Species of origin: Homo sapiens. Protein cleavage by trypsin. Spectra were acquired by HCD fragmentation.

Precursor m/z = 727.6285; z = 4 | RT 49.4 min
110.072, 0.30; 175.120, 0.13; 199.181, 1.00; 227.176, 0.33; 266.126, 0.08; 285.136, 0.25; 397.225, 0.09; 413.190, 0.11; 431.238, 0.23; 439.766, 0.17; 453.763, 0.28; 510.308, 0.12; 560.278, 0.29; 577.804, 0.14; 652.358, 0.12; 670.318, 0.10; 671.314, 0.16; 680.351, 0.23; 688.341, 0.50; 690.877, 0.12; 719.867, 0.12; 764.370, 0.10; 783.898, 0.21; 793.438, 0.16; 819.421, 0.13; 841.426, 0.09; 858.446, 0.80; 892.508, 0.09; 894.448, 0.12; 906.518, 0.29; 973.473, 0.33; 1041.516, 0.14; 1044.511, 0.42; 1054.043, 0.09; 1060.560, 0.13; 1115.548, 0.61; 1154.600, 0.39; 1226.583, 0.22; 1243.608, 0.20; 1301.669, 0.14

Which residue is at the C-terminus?
Arginine, symbol R.

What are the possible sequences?
LIISDRAHIVFDFHQAADGIQEQQR [99%]

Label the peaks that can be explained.
m/z 110.072: H immonium
m/z 175.120: y1
m/z 199.181: a2
m/z 227.176: b2
m/z 266.126: internal-HQ
m/z 285.136: internal-FH
m/z 431.238: y3
m/z 453.763: b8++
m/z 510.308: b9++
m/z 560.278: y4
m/z 671.314: y5-NH3
m/z 688.341: y5
m/z 764.370: y13++
m/z 841.426: y7-NH3
m/z 858.446: y7
m/z 894.448: y23+++
m/z 906.518: b8
m/z 973.473: y8
m/z 1044.511: y9
m/z 1054.043: b19++
m/z 1115.548: y10
m/z 1226.583: y11-NH3
m/z 1243.608: y11

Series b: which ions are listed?
b2, b8, b9 and b19.

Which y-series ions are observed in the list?
y1, y3, y4, y5, y7, y8, y9, y10, y11, y13 and y23.